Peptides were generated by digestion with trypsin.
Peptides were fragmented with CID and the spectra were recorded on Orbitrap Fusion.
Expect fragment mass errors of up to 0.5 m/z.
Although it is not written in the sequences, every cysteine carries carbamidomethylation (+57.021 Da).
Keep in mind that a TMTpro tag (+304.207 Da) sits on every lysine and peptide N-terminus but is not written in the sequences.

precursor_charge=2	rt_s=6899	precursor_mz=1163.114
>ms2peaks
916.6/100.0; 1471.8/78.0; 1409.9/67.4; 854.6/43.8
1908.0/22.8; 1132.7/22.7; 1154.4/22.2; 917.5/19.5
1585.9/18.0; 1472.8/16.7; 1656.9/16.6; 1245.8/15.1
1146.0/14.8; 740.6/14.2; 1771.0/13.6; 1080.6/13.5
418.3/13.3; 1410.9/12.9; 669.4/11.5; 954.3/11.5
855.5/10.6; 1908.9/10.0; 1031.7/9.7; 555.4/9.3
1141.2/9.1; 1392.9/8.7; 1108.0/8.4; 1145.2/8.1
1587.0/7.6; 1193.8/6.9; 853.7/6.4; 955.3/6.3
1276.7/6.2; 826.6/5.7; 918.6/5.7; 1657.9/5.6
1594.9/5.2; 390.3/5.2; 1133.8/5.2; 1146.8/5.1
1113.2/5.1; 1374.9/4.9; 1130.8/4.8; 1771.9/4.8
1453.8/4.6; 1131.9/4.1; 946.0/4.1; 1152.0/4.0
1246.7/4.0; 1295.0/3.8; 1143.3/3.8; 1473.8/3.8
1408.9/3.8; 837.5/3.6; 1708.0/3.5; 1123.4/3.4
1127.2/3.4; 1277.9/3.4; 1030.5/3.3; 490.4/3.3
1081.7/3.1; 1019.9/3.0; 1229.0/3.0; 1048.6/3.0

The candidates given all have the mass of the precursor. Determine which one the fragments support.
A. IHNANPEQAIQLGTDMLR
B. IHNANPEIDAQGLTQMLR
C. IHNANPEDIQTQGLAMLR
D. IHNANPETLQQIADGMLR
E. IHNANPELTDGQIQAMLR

Choose E, IHNANPELTDGQIQAMLR.

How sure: 99%
Annotated peaks:
| m/z | ion |
|---|---|
| 916.6 | y8 |
| 1471.8 | y13 |
| 1409.9 | b10 |
| 854.6 | b5 |
| 1908.0 | y17 |
| 1132.7 | y10 |
| 1154.4 | p-H2O²⁺ |
| 917.5 | y8+i |
| 1585.9 | y14 |
| 1472.8 | y13+i |
| 1656.9 | y15 |
| 1245.8 | y11 |
| 740.6 | b4 |
| 1771.0 | y16 |
| 1080.6 | b7 |
| 418.3 | b1 |
| 1410.9 | b10+i |
| 669.4 | b3 |
| 954.3 | b15²⁺ or y17²⁺ |
| 855.5 | b5+i |
| 1908.9 | y17+i |
| 1031.7 | y9 |
| 555.4 | b2 |
| 1392.9 | b10-NH3 |
| 1587.0 | y14+i |
| 1193.8 | b8 |
| 1276.7 | b9-H2O |
| 826.6 | a5 |
| 1657.9 | y15+i |
| 1594.9 | b12 |
| 390.3 | a1 |
| 1133.8 | y10+i |
| 1374.9 | y12 |
| 1771.9 | y16+i |
| 1453.8 | y13-H2O |
| 1246.7 | y11+i |
| 837.5 | b5-NH3 |
| 1708.0 | b13 |
| 490.4 | y4 |
| 1081.7 | b7+i |